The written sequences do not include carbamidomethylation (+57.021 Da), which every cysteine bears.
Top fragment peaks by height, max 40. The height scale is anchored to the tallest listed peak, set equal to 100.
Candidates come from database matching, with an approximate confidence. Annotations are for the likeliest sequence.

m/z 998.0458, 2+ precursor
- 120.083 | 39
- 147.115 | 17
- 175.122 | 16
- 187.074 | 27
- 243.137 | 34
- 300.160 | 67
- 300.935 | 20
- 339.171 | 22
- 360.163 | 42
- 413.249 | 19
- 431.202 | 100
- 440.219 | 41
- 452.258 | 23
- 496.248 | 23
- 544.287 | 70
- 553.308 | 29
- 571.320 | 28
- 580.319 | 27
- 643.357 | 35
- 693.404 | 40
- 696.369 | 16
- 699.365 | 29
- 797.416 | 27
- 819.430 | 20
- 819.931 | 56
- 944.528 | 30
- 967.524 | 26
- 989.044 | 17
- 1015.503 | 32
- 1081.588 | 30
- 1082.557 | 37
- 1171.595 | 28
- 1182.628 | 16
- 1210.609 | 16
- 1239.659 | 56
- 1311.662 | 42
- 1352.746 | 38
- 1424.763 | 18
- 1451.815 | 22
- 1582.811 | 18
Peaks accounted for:
- 175.122: y(1)
- 944.528: y(9)
- 1081.588: y(10)
- 1182.628: y(11)
- 1239.659: y(12)
- 1352.746: y(13)
- 1451.815: y(14)
- 360.163: b(3)
- 431.202: b(4)
- 544.287: b(5)
- 643.357: b(6)
- 989.044: prec-18^2
Candidates:
1. (+27.99)-MTVAIVIGTHGASAEQLLR (prob. 70%)
2. MT(+27.99)VAIVIGTHGASAEQLLR (prob. 20%)
3. something else (prob. 10%)
The peaks do not settle the modification site.
Species: Brochothrix thermosphacta | Observed mass: 1994.077 Da

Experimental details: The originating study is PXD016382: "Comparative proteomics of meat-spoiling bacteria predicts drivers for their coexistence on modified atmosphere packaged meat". Sample details: material: bacterial cells; medium: meat simulation medium; time: exponential growth phase. The protease here was trypsin. Which instrument and fragmentation? Q Exactive HF-X and HCD.